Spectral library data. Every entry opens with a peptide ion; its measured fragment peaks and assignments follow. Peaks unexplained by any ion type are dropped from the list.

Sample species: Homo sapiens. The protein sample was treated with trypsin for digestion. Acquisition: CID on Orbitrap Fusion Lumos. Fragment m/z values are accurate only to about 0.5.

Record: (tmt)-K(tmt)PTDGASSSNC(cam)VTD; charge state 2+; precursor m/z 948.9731
559.48	6	a1
587.50	39	b1
601.90	4	b8++
702.44	21	b10++
768.45	26	b3-NH3
773.56	9	b11-H2O++
782.46	69	y7 or b11++
785.58	4	b3
831.97	76	b12++
869.44	4	y8
873.47	19	b13-H2O++
882.51	59	b4-H2O or b13++
900.55	100	b4
901.43	6	b4 isotope
940.20	17	prec-H2O++
997.39	23	y10
1028.58	11	b6
1115.62	9	b7
1202.67	7	b8
1289.79	5	b9
1292.48	4	y13-H2O
1310.51	32	y13
1403.71	8	b10
Confidence: 0.99

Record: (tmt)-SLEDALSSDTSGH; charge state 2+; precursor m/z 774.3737
289.27	16	a1
300.12	13	y3
317.29	60	b1
401.22	23	y4
559.36	17	b3
603.29	19	y6
674.42	86	b4
690.34	36	y7
728.35	21	b5-NH3
745.42	37	b5
765.48	72	prec-H2O++
858.54	63	b6
874.47	49	y9
945.54	28	b7
1014.57	10	b8-H2O
1032.59	10	b8
1147.61	72	b9
1248.65	26	b10
1317.65	15	b11-H2O
1335.69	30	b11
1374.66	21	b12-H2O
1392.70	100	b12
1393.66	11	b12 isotope
Confidence: 0.99